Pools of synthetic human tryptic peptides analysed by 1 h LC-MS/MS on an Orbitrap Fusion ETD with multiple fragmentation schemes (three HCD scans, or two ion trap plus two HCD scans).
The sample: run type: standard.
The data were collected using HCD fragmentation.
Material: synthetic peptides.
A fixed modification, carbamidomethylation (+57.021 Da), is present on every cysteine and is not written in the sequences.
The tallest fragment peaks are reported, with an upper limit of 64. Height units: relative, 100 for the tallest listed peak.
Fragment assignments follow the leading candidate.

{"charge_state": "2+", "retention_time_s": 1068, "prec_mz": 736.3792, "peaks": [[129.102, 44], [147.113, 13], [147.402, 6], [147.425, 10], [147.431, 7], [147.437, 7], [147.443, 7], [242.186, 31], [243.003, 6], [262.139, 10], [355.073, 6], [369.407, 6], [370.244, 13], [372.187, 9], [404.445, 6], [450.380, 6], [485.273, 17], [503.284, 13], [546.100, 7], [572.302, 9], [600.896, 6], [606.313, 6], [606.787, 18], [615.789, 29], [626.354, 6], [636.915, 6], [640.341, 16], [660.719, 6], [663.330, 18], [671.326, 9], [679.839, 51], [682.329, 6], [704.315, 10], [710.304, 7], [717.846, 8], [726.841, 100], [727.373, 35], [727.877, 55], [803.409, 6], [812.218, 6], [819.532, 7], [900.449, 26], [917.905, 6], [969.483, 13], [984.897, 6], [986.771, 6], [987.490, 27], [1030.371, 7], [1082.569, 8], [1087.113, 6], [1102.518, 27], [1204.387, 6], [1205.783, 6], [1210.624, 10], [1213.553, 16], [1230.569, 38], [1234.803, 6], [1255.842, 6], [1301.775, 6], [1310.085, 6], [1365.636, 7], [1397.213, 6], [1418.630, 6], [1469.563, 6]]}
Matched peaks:
147.113,y1 +K
262.139,y2 +D
503.284,y4 +LQ
640.341,y5 +H
803.409,y6 +Y
900.449,y7 +P
987.490,y8 +S
1102.518,y9 +D
1230.569,y10 +Q
615.789,y10 2+
679.839,y11 2+ +K
242.186,b2 +IK
370.244,b3 +Q
485.273,b4 +D
572.302,b5 +S
969.483,b8 +PYH
1082.569,b9 +L
1210.624,b10 +Q
663.330,b11 2+ +D
129.102,y1-H2O
372.187,y3-H2O
1213.553,y10-NH3
606.787,y10-H2O 2+
671.326,y11-NH3 2+
727.373,precursor-H2O 2+
727.877,precursor-NH3 2+
Best hit: IKQDSPYHLQDK, secure
PTMs: none; Elemental formula: C65H102N18O21; Theoretical neutral mass: 1470.7467 Da; Matched intensity: 62%; Measured neutral mass: 1470.744 Da